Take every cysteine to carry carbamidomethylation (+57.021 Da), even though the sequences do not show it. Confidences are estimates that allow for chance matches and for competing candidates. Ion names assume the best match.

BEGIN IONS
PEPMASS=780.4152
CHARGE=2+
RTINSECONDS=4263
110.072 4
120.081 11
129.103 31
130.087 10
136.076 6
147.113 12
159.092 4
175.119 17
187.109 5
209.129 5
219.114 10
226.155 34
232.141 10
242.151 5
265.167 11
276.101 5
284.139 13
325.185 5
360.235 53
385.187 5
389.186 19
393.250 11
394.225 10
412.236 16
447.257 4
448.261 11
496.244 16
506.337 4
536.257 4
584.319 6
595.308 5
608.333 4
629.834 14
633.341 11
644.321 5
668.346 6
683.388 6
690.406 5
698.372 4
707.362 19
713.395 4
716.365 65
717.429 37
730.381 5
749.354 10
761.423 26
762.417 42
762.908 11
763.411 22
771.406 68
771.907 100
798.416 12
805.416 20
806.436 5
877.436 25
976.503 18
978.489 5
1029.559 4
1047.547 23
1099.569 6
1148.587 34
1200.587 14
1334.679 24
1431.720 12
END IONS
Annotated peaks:
- 771.91: p-NH3++
- 771.41: p-H2O++
- 716.37: y13++
- 360.24: y3
- 762.42: y7
- 226.16: b2
- 1148.59: y11
- 129.10: y1-H2O
- 877.44: y8
- 1334.68: y12
- 1047.55: y10
- 707.36: b13++
- 976.50: y9
- 412.24: b3
- 1200.59: b11
- 284.14: PW internal
- 147.11: y1
- 1431.72: y13
- 798.42: b7
- 394.23: b3-H2O
- 130.09: y1-NH3
- 683.39: b6
- 584.32: b5
- 209.13: b2-NH3
- 187.11: SV internal
- 385.19: PWT internal
- 159.09: imm W
Top hit: KPWTAVDTSVDGRK
Confidence in the match: almost certain
PTMs: none
Monoisotopic mass: 1558.8104 Da
Precursor error: +3.5 ppm
Matched intensity: 65%

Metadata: The sample derives from Homo sapiens. Conditions of this sample: material: cell line; strain: IOSE7576. The digestion used trypsin. Which fragmentation method? HCD.